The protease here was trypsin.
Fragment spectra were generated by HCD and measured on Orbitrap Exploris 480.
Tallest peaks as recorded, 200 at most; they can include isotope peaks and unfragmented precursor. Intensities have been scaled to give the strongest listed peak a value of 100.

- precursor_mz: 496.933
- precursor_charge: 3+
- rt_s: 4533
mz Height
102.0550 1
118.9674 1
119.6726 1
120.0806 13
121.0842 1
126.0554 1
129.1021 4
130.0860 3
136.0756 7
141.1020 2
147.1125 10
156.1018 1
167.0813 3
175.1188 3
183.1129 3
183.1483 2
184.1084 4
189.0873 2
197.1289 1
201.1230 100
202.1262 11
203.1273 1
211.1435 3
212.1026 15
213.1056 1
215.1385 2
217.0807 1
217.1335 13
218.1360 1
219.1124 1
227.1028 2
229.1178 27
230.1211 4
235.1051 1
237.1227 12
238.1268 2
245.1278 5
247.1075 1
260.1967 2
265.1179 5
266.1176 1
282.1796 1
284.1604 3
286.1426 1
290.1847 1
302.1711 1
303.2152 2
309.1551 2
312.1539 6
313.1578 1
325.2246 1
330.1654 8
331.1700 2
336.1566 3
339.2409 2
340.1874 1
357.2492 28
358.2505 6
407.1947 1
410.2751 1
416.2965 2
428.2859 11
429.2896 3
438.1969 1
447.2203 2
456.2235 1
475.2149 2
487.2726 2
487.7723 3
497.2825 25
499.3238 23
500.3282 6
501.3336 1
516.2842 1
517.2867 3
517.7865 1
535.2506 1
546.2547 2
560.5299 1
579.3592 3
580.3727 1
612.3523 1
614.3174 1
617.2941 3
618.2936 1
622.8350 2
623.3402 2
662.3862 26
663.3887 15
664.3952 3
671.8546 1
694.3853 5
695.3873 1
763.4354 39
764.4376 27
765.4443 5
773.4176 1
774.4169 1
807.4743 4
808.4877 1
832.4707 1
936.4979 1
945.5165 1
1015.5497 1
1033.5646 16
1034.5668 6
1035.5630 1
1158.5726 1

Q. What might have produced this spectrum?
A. FPPNPEIDYIKR (confidence 0.99)

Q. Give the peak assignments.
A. y1 = 175.12 | y2 = 303.22 | y3 = 416.30 | y4 = 579.36 | y4++ = 290.18 | y5 = 694.39 | y6 = 807.47 | y8 = 1033.56 | y8++ = 517.29 | y10++ = 622.84 | b2 = 245.13 | b4 = 456.22 | y8-H2O = 1015.55 | y10-NH3++ = 614.32 | a2 = 217.13 | immonium E = 102.06 | immonium F = 120.08 | immonium Y = 136.08 | immonium F isotope = 121.08 | a2 isotope = 218.14 | y8++ isotope = 517.79 | y10++ isotope = 623.34 | y5 isotope = 695.39 | y8 isotope = 1034.57 | y8 2nd isotope = 1035.56
Likely interfering peptide: DLTYAAPLK, charge 2, m/z 496.28; its peaks: y1 = 147.11 | b2 = 229.12 | y2 = 260.20 | b3 = 330.17 | y3 = 357.25 | y4 = 428.29 | y5 = 499.32 | y6 = 662.39 | y7 = 763.44